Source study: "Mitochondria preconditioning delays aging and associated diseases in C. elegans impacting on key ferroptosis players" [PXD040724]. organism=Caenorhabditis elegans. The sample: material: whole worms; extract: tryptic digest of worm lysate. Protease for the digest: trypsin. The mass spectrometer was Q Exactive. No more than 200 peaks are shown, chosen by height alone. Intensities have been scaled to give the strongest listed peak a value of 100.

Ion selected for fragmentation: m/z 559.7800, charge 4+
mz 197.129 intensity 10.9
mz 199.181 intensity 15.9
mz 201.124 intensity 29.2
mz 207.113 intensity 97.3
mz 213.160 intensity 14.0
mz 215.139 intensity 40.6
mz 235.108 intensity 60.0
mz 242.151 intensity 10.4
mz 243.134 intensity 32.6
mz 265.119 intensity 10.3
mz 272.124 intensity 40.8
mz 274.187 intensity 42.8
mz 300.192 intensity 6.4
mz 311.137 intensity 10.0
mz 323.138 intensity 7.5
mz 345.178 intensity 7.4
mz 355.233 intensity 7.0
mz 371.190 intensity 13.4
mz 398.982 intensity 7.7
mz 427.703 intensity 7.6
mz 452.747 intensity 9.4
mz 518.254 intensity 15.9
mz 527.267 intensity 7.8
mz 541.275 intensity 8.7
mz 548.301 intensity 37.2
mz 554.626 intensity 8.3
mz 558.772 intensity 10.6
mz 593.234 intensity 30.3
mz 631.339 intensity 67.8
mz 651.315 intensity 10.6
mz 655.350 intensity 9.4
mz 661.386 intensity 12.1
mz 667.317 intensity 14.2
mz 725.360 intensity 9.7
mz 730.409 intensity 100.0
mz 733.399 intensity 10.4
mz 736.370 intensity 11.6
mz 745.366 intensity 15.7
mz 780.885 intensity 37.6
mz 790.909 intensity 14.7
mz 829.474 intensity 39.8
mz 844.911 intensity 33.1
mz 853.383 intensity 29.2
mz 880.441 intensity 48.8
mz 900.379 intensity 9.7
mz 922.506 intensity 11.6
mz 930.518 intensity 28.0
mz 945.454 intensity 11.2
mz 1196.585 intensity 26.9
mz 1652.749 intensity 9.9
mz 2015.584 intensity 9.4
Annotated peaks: a2 at 207.113; b2 at 235.108; y9+++ at 345.178; int(IEAG) at 371.190; y8++ at 452.747; y5 at 548.301; y6 at 661.386; y11++ at 667.317; y13-H2O++ at 736.370; y13++ at 745.366; y14++ at 780.885; b16++ at 844.911; y17++ at 880.441; y10 at 1196.585
Interpretation: AYIEAGAAGVHYEDQLGSEKK (0.99)
Formula: C98H150N26O34
Error: +4.5 ppm
Intensity explained: 36%
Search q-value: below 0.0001
Taxon: Caenorhabditis elegans
Measured neutral mass: 2235.091 Da
Stretches of unproven order: A1-Y2, I3-E4, A5-A7, G9-V10, D14-Q15, G17-K21